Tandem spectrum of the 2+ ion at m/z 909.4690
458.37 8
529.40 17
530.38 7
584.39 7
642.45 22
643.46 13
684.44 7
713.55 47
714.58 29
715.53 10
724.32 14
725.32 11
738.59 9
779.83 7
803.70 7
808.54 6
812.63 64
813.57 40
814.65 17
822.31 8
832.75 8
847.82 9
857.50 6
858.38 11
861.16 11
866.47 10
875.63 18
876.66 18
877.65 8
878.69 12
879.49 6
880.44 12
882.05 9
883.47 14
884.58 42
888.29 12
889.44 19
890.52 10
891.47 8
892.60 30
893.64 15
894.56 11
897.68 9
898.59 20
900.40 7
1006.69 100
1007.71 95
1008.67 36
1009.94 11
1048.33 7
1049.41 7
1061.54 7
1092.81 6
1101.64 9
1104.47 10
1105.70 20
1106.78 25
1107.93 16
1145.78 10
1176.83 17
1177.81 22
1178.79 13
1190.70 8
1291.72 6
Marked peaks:
y10: 1006.69
y11: 1105.70
y12: 1176.83
b5: 458.37
b6: 529.40
b7: 642.45
b8: 713.55
b9: 812.63
b6 isotope: 530.38
b9 isotope: 813.57
Assignment: [+42.0106]-GSEAAAIAVPDGPPTPTPK (fairly confident, 90%)
Mods: acetylation on the N-terminus
Elemental formula: C80H128N20O28
Calculated mass: 1816.9207 Da
Error: +1.5 ppm
Intensity explained: 31%
Bond coverage: 5 of 18
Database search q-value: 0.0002
Stretches of unproven order: G1-A5, P10-K19

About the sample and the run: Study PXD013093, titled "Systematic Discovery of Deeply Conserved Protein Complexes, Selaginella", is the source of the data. The material is from Selaginella moellendorffii. Recorded for this sample: run type: fraction series; material: green tissue; extract: native protein extract, size exclusion chromatography; fraction: SEC fraction 05. Protease for the digest: trypsin. The mass spectrometer used for acquisition was Orbitrap Fusion Lumos. Fragments were measured at unit resolution, so match them within 0.5 m/z.